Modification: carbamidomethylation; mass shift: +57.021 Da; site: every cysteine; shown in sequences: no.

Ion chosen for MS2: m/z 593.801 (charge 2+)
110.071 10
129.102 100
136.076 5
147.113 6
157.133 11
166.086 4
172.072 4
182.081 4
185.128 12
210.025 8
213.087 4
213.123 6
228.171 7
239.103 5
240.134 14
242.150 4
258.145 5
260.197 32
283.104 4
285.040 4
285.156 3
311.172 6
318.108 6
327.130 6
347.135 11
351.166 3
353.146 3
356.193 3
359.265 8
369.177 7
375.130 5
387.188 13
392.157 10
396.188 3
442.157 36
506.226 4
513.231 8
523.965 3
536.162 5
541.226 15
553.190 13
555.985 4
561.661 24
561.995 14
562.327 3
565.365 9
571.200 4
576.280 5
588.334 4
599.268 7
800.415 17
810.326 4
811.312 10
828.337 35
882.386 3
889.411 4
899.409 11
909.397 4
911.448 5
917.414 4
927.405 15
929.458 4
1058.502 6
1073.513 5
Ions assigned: b2-H2O = 240.134, b2 = 258.145, y2 = 260.197, PDN internal = 327.130, y3 = 359.265, b3-H2O = 369.177, b3 = 387.188, PDND internal = 442.157, PDNDV internal = 541.226, y5 = 588.334, b5 = 599.268, y7 = 800.415, b7-H2O = 810.326, b7-NH3 = 811.312, b7 = 828.337, a8 = 899.409, b8-H2O = 909.397, y8-H2O = 911.448, b8 = 927.405, y8 = 929.458, y9 = 1058.502
Interpretation: KEEPDNDVKL - 99%
Modified residues: none
Explained intensity: 42%
Bonds covered: 6 of 9
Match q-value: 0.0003
Protein match: Delta(3),Delta(2)-enoyl-CoA isomerase (ech-4, Q09603)
Protein's organism: Caenorhabditis elegans
Precursor neutral mass: 1185.587 Da

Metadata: Sample organism: Caenorhabditis elegans. Experimental condition: strain: syp-4::ha(ie29); gfp::cosa-1(meIs8); genotype: HA-tagged SYP-4, GFP-tagged COSA-1; material: meiotic nuclei from germline; time: young adult (48 hours after L1); medium: peptone-enriched nematode growth medium with E. coli OP50; treatment: bait: anti-HA antibody (SYP-4::HA); extract: anti-HA immunoprecipitation, in-gel digestion. The protein sample was treated with chymotrypsin for digestion.